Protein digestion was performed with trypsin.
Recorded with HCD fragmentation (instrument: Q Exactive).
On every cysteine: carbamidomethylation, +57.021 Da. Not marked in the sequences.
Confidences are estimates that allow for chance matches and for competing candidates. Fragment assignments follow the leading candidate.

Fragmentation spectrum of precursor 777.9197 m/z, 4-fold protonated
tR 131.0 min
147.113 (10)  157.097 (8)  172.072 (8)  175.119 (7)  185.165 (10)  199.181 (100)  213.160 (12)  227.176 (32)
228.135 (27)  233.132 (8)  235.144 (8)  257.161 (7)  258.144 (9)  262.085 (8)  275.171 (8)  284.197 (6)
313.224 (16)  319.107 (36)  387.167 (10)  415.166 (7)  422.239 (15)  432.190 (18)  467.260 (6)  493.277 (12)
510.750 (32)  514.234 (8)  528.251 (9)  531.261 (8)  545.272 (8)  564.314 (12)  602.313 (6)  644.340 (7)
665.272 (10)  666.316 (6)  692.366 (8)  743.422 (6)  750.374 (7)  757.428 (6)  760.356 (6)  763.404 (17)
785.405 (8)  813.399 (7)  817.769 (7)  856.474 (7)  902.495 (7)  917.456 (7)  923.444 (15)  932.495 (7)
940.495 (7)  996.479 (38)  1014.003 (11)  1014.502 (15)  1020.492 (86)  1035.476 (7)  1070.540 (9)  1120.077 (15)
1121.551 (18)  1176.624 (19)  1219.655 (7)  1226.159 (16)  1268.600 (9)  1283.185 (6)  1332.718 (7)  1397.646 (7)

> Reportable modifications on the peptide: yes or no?
The answer is yes: oxidation on M5.

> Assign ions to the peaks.
147.113 is y1, 275.171 is y2, 422.239 is y3, 493.277 is y4, 564.314 is y5, 692.366 is y6, 763.404 is y7, 923.444 is y8, 1020.492 is y9, 510.750 is y9²⁺, 1121.551 is y10, 1268.600 is y11, 1397.646 is y12, 1014.003 is y18²⁺, 1070.540 is y19²⁺, 1120.077 is y20²⁺, 1176.624 is y21²⁺, 1226.159 is y22²⁺, 817.769 is y22³⁺, 227.176 is b2, 284.197 is b3, 545.272 is b5, 757.428 is b7, 257.161 is y2-H2O, 258.144 is y2-NH3, 199.181 is a2, 172.072 is int GN, 185.165 is int IV-CO, 213.160 is int IV, 262.085 is int NM[Oxidation], 319.107 is int GNM[Oxidation], 432.190 is int LGNM[Oxidation], 1014.502 is y18²⁺ isotope

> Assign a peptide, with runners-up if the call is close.
LLGNM[Oxidation]IVIVLGHHLGKEFTPCAQAAFQK 99%